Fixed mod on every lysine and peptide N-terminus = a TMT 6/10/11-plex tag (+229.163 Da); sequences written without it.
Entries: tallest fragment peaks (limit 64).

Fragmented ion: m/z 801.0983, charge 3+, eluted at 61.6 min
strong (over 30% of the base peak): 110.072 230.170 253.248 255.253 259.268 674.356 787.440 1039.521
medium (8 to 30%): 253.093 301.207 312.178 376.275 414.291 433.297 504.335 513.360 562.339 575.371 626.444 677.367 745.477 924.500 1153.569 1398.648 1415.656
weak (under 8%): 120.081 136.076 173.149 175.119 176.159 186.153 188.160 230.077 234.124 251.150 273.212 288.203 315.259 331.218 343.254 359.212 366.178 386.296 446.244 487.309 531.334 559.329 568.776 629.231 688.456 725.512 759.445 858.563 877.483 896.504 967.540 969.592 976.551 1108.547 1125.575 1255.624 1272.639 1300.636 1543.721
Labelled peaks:
376.275,y1 +K
504.335,y2 +Q
575.371,y3 +A
688.456,y4 +L
745.477,y5 +G
858.563,y6 +I
359.212,b1 +E
446.244,b2 +S
559.329,b3 +I
674.356,b4 +D
787.440,b5 +L
924.500,b6 +H
1039.521,b7 +D
1153.569,b8 +N
1300.636,b9 +F
1415.656,b10 +D
1543.721,b11 +Q
487.309,y2-NH3
969.592,y7-NH3
568.776,b8-NH3++
1398.648,b10-NH3
331.218,a1
531.334,a3
759.445,a5
896.504,a6
1125.575,a8
1272.639,a9
230.077,int DN
251.150,int LH
253.093,int HD
366.178,int DLH
110.072,imm H
120.081,imm F
230.170,whole tag
Call: ESIDLHDNFDQIGLAQK
Reliability: very high
Modifications: only the fixed ones
Formula: C100[13C]8H171N25[15N]2O34
Monoisotopic mass: 2400.2691 Da
Error: +1.7 ppm
Share of listed intensity explained: 59%
Bonds covered: 16 of 16
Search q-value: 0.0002
Residues whose order the peaks leave open: none

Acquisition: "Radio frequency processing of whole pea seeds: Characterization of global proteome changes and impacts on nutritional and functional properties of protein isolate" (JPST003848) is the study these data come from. The sample was taken from Lathyrus oleraceus subsp. oleraceus. Conditions of this sample: material: seed protein isolate. Protease for the digest: trypsin. The instrument in this experiment was Q Exactive.